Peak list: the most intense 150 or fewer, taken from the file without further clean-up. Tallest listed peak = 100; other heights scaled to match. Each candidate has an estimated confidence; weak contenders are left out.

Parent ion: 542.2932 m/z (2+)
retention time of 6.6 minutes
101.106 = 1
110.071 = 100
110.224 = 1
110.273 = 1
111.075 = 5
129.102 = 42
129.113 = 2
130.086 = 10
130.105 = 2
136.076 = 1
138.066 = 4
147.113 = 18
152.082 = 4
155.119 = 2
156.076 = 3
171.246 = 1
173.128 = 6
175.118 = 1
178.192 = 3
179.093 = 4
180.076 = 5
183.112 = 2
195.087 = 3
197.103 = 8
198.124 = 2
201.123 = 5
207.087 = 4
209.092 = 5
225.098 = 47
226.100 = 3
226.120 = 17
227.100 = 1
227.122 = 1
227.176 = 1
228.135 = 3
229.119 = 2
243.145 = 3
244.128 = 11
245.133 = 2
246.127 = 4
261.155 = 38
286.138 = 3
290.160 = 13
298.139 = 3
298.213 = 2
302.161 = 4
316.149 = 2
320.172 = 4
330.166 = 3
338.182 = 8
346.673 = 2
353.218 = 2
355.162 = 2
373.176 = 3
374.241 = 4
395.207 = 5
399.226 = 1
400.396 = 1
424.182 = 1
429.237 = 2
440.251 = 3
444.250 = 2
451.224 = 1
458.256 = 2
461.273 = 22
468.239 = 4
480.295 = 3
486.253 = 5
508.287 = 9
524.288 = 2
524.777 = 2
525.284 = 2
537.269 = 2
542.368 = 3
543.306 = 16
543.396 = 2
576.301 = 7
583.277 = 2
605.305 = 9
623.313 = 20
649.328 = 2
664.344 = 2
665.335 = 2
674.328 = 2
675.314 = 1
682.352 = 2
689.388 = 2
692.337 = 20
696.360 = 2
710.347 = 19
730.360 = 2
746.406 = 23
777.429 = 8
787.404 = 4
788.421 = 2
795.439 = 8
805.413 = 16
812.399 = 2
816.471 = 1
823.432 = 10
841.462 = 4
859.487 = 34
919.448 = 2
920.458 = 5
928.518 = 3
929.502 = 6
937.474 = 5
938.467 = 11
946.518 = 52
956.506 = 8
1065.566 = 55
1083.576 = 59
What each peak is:
immonium K: 101.106
immonium H: 110.071
immonium H iso1: 111.075
y1-H2O: 129.102
y1-NH3: 130.086
y1-H2O iso1: 130.105
y1: 147.113
internal-SL-CO: 173.128
internal-SL-H2O: 183.112
a2: 197.103
internal-SL: 201.123
b2-H2O: 207.087
b2: 225.098
b2 iso1: 226.100
internal-LN: 228.135
internal-LD: 229.119
y2-H2O: 243.145
y2-NH3: 244.128
y2-NH3 iso1: 245.133
y2: 261.155
internal-GLD: 286.138
internal-LDS-H2O: 298.139
internal-LDS: 316.149
b3-H2O: 320.172
b3: 338.182
b7-H2O²⁺: 346.673
y3: 374.241
b4: 395.207
internal-LGLD: 399.226
internal-LDSL: 429.237
y4-NH3: 444.250
y4: 461.273
a5: 480.295
b5: 508.287
y5: 576.301
b6-H2O: 605.305
b6: 623.313
a7: 682.352
y6: 689.388
b7-H2O: 692.337
b7: 710.347
y7: 746.406
a8: 795.439
b8-H2O: 805.413
b8: 823.432
y8: 859.487
b9-NH3: 920.458
y9-H2O: 928.518
y9-NH3: 929.502
b9: 937.474
y9: 946.518
precursor: 1083.576
Ranking:
1) HSLGLDSLNK (confidence 99%)
Mods: none | Monoisotopic mass: 1082.5720 Da | Precursor error: -0.2 ppm | Bonds covered: 9 of 9 | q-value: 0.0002 | Order not fixed by the main ion series: none

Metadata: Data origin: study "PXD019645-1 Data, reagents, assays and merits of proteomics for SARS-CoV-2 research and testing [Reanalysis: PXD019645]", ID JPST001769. Digestion of the proteins employed trypsin. The mass spectrometer used for acquisition was Orbitrap Fusion Lumos.